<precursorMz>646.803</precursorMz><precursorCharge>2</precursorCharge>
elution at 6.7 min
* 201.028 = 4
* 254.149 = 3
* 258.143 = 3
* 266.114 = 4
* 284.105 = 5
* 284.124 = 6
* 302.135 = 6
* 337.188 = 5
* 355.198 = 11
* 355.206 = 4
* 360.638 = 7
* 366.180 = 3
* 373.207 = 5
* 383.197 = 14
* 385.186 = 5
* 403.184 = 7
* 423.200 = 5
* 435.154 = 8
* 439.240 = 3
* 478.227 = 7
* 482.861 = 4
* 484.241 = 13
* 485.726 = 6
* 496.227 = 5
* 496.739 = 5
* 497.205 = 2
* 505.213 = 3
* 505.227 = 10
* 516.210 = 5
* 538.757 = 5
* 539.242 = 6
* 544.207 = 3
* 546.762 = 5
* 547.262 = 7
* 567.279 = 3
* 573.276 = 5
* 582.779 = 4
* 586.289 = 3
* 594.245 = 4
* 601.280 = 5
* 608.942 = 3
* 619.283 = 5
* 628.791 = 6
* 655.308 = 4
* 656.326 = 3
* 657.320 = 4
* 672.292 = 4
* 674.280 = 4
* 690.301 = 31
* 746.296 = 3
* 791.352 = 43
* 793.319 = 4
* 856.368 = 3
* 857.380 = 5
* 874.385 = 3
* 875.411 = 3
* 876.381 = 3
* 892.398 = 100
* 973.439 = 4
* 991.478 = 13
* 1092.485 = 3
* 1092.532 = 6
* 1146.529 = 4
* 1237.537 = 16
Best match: EATVTTANNDEK (very strong)
Formula: C51H85N15O24
Bond coverage: 6 of 11
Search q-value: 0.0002
Observed mass: 1291.591 Da
Annotation: 258.143 is y_2-H2O | 284.124 is b_3-H2O | 302.135 is b_3 | 373.207 is int ATVT | 383.197 is b_4-H2O | 484.241 is b_5-H2O | 505.227 is y_4 | 546.762 is y_10^2 | 547.262 is y_10^2+i | 573.276 is y_11-H2O^2 | 656.326 is b_7-H2O | 672.292 is y_6-H2O | 690.301 is y_6 | 791.352 is y_7 | 874.385 is y_8-H2O | 892.398 is y_8 | 973.439 is y_9-H2O | 991.478 is y_9 | 1092.532 is y_10 | 1146.529 is y_11-NH3

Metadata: Organism of origin: Flavobacterium johnsoniae. Sample conditions: medium: CYE medium. Proteolysis: trypsin. Measured on timsTOF Pro.